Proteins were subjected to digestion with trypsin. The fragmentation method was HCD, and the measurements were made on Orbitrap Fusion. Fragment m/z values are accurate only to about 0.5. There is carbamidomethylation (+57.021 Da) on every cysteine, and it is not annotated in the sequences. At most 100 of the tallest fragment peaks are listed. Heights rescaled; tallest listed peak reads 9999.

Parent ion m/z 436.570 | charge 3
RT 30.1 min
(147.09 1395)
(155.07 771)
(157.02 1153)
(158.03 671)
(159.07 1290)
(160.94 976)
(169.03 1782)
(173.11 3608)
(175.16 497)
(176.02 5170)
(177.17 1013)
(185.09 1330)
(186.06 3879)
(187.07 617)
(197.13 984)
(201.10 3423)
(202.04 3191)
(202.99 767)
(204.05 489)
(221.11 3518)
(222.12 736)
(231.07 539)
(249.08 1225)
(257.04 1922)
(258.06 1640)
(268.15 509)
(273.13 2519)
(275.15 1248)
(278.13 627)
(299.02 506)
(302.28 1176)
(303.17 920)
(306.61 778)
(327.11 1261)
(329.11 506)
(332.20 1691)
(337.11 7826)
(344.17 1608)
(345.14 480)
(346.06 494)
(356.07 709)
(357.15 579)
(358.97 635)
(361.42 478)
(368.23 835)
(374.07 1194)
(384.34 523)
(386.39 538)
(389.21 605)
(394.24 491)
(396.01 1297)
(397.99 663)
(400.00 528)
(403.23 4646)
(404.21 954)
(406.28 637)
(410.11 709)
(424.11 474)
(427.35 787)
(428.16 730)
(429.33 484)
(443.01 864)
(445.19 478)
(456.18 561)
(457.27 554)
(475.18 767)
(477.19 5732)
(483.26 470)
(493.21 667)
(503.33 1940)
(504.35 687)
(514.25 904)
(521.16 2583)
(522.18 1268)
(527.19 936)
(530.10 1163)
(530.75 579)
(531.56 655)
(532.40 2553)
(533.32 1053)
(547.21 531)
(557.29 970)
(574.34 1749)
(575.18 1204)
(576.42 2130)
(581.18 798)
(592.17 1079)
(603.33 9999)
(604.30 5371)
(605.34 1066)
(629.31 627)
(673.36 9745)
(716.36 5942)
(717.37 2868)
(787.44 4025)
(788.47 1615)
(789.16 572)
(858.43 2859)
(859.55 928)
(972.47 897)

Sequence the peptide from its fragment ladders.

The precursor appears at m/z 436.570 with charge 3+; its neutral mass is 1306.688 Da.

In the y series, reading runs from the C-terminus and begins at water plus a proton (19.018):
y1 147.09: +128.07 = K/Q
y2 275.15: +128.06 = K/Q
y3 332.20: +57.05 = G
y4 403.23: +71.03 = A
y5 532.40: +129.17 = E
y6 603.33: +70.93 = A
y7 716.36: +113.03 = L/I
y8 787.44: +71.08 = A
y9 858.43: +70.99 = A
y10 972.47: +114.04 = N
Going from the last y ion to the whole peptide (MH+): 335.23 = a gap of unknown composition

b ions: N-terminus first, starting mass one proton (1.007):
b2 249.08: +248.07 = possibly F + T, or M(+15.99) + T (order not shown)
b ion 521.16: +272.08 = a gap of unknown composition
b ion 592.17: +71.01 = A

Across the two ladders, b 249.08 to the complement of y 972.47: 87.15 = S

The steps fix (248.07 Da)SNAALAEAG(K/Q)(K/Q), where a mass stands for residues that they leave open. L is written for L/I.

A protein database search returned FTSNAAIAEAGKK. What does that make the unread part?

Gap 248.07 -> FT (248.116)
Whole peptide: calculated 1306.688 Da, measured 1306.688.

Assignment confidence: 0.99
Interpreted peaks: 603.33 -> y6, 716.36 -> y7, 403.23 -> y4, 787.44 -> y8, 221.11 -> a2, 717.37 -> y7 iso1, 858.43 -> y9, 521.16 -> b5, 532.40 -> y5, 332.20 -> y3, 788.47 -> y8 iso1, 344.17 -> b7-H2O++, 147.09 -> y1, 275.15 -> y2, 249.08 -> b2, 302.28 -> y6++, 592.17 -> b6, 533.32 -> y5 iso1, 404.21 -> y4 iso1, 859.55 -> y9 iso1, 514.25 -> y5-H2O, 972.47 -> y10, 493.21 -> a5, 231.07 -> b2-H2O, 394.24 -> y8++